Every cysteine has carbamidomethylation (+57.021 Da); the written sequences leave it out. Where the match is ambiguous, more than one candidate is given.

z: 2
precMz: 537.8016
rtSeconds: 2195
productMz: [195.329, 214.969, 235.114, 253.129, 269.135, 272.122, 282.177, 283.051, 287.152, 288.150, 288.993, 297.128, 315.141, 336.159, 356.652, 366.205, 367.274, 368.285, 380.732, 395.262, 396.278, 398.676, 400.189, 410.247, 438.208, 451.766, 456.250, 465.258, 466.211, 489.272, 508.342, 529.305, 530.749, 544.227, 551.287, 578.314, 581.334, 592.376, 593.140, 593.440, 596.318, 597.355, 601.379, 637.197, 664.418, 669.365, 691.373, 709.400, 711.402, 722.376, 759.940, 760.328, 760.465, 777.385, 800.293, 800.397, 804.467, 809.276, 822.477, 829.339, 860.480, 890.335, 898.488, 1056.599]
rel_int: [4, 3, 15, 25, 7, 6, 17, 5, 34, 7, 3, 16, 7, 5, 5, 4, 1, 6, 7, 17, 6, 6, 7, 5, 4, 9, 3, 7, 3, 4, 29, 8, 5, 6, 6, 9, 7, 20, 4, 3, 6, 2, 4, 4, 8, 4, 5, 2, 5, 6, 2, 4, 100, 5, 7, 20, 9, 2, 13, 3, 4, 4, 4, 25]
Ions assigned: y2 (253.129), y3 (366.205), y5 (592.376), y7 (760.465), y7^2 (380.732), b2 (315.141), b5 (596.318), b6 (709.400), b7 (822.477), b2-H2O (297.128), b4-NH3 (466.211), b5-H2O (578.314), b6-H2O (691.373), b7-H2O (804.467), a2 (287.152), precursor-NH3^2 (529.305), int. PAI (282.177), int. PAIL (395.262), int. PAILI (508.342)
Proposed peptides:
#1 QWPAILIPH 95%
Elemental formula: C53H79N13O11
Theoretical neutral mass: 1073.6022 Da
Mass error: -12.6 ppm
Explained intensity: 56%
Bonds covered: 5 of 8
Organism: Periconia digitata
Peptide ends: one end was not made by the enzyme
Residues whose order the peaks leave open: Q1-W2, P3-A4, P8-H9

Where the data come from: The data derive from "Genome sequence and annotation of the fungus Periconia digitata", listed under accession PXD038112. The specimen is from Periconia digitata. Sample details: strain: Y3 (CNCM I-4278); material: mycelium. The digesting enzyme was trypsin. Tandem mass spectra were obtained on timsTOF Pro.